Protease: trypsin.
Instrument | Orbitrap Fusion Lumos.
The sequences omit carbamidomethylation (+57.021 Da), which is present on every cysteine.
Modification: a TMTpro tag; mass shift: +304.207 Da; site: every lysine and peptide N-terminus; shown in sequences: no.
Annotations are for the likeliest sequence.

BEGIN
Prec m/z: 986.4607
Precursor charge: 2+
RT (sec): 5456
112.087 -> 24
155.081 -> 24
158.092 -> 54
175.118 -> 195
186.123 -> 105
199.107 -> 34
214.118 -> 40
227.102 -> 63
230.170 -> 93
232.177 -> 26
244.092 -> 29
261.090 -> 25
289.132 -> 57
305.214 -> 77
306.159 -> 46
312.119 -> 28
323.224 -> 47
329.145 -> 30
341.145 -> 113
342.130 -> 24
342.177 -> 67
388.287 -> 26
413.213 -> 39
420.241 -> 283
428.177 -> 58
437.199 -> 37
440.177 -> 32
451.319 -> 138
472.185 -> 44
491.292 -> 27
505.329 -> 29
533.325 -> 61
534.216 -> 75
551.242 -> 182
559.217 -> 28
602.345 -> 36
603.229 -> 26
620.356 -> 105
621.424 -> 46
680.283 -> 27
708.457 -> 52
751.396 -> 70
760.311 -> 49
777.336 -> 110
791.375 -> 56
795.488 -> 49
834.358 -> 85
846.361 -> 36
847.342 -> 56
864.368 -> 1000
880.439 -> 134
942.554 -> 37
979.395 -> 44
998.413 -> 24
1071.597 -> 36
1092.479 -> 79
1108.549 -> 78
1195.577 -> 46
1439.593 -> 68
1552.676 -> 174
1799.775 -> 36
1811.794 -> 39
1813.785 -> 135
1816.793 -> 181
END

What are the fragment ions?
175.118: y1 +R
306.159: y2 +M
437.199: y3 +M
551.242: y4 +N
680.283: y5 +E
777.336: y6 +P
864.368: y7 +S
979.395: y8 +D
1092.479: y9 +I
1439.593: y12 +SME
1552.676: y13 +I
420.241: b1 +D
533.325: b2 +I
620.356: b3 +S
751.396: b4 +M
880.439: b5 +E
1108.549: b7 +ID
1195.577: b8 +S
158.092: y1-NH3
289.132: y2-NH3
534.216: y4-NH3
760.311: y6-NH3
846.361: y7-H2O
847.342: y7-NH3
602.345: b3-H2O
505.329: a2
199.107: int PE-CO
227.102: int PE
244.092: int EN
261.090: int ME
341.145: int PEN
428.177: int SPEN
472.185: int PENM
603.229: int PENMM
112.087: R-NH3 immonium
305.214: intact tag

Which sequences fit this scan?
DISMEIDSPENMMR (0.99)

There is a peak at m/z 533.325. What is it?
m/z 533.325, ion b2, the first 2 residues (DI), charge 1+.

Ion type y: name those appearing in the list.
y1, y2, y3, y4, y5, y6, y7, y8, y9, y12 and y13.

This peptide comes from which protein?
Coiled-coil domain-containing protein 6 (Ccdc6, D3YZP9), residues 240 to 253.

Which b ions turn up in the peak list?
b1, b2, b3, b4, b5, b7 and b8.